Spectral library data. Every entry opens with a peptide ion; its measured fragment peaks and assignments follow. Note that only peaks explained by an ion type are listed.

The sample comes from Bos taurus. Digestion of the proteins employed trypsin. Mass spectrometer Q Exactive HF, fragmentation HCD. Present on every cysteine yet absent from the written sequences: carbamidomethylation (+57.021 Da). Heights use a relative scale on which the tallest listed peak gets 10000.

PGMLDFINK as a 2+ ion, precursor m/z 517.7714
147.11(3240) "y1"
155.08(9779) "b2"
244.13(2299) "y2-NH3"
261.16(7378) "y2"
286.12(4403) "b3"
374.24(2244) "y3"
376.19(2040) "int(LDF)"
514.24(4231) "b5"
521.31(3179) "y4"
636.34(4624) "y5"
661.30(3867) "b6"
749.42(5594) "y6"
756.39(2328) "b7-H2O"
880.46(3817) "y7"
937.48(10000) "y8"
Conf.: 0.99

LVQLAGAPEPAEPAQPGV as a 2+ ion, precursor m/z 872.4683
175.11(448) "y2"
185.17(483) "a2"
213.16(1108) "b2"
272.16(10000) "y3"
297.16(2268) "int(PAQ)"
298.14(525) "int(APE)"
313.19(380) "int(QLA)"
341.22(485) "b3"
382.21(434) "y4-H2O"
412.25(371) "int(VQLA)"
524.23(1042) "int(PEPAE)"
525.34(718) "b5"
568.31(1713) "y6"
582.36(310) "b6"
594.29(992) "int(PAEPAQ)"
636.38(424) "b7-NH3"
653.40(1897) "b7"
865.44(921) "y9"
879.50(815) "b9"
1091.53(803) "y11"
1144.56(1821) "y12-H2O"
1176.63(522) "b12"
1472.78(858) "b15"
Conf.: 0.99

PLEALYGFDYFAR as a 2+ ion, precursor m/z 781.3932
175.12(2658) "y1"
183.15(7750) "a2"
211.14(5910) "b2"
246.16(2119) "y2"
314.17(1746) "int(LEA)"
340.19(4607) "b3"
411.22(6699) "b4"
496.32(1329) "a5"
524.31(1692) "b5"
556.29(4322) "y4"
818.39(1090) "y6"
873.44(1444) "b8-H2O"
875.41(8657) "y7"
1038.47(10000) "y8"
1151.56(3580) "y9"
1222.58(4698) "y10"
1351.64(4550) "y11"
Conf.: 0.90

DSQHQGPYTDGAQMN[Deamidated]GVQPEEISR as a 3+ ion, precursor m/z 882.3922
262.15(1075) "y2"
365.69(788) "y6²⁺"
375.23(973) "y3"
420.71(1433) "y7-H2O²⁺"
504.28(1077) "y4"
593.74(783) "b11²⁺"
596.24(1044) "b5"
653.26(1083) "b6"
730.37(10000) "y6"
841.41(926) "y7-NH3"
858.43(4987) "y7"
913.39(1928) "b8"
996.43(1135) "b9-H2O"
1014.53(4569) "y9"
1129.55(3981) "y10"
1257.52(1730) "b12"
1260.58(1501) "y11"
1388.63(1270) "y12"
Conf.: 0.98